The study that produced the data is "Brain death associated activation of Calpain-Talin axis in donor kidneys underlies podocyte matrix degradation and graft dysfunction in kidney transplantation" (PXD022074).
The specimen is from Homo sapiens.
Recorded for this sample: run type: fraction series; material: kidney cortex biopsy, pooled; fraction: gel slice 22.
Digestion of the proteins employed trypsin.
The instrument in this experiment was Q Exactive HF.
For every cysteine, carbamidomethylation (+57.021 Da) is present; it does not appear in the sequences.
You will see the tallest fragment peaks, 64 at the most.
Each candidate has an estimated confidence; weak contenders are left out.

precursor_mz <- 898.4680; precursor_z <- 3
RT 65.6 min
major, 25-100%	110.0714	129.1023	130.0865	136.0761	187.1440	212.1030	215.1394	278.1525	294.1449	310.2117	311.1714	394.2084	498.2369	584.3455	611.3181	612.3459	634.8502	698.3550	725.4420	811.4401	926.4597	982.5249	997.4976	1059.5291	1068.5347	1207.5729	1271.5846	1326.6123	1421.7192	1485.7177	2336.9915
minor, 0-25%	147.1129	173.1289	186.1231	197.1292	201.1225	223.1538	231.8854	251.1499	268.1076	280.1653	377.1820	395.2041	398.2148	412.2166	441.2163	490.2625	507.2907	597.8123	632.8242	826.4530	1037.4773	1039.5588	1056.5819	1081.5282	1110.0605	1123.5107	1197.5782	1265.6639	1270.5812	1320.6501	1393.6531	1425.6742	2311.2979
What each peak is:
y(1): 147.1129
y(2): 278.1525
y(3): 441.2163
y(4): 498.2369
y(5): 611.3181
y(6): 698.3550
y(7): 811.4401
y(8): 926.4597
y(9): 997.4976
y(10): 1068.5347
y(11): 1197.5782
y(12): 1326.6123
y(13): 1425.6742
y(20)^2: 1110.0605
b(2): 215.1394
b(5): 612.3459
b(6): 725.4420
b(8): 982.5249
b(9): 1039.5588
b(11)^2: 634.8502
y(1)-H2O: 129.1023
y(1)-NH3: 130.0865
b(2)-H2O: 197.1292
b(3)-H2O: 310.2117
a(2): 187.1440
internal TV-CO: 173.1289
internal GK: 186.1231
internal TV: 201.1225
internal HI-CO: 223.1538
internal HI: 251.1499
internal LFH: 398.2148
imm(H): 110.0714
imm(Y): 136.0761
Top candidate: LTLFHIEQGKTVEEAADLSLGYMK
ID confidence: near certain, 99%
Not ruled out: n/a
Modifications: none
Formula: C121H193N29O38S
Monoisotopic mass: 2692.3782 Da
Precursor mass error: +1.5 ppm
Share of listed intensity explained: 63%
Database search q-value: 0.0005
Order not fixed by the main ion series: L1-T2, L3-F4, E7-Q8, K10-T11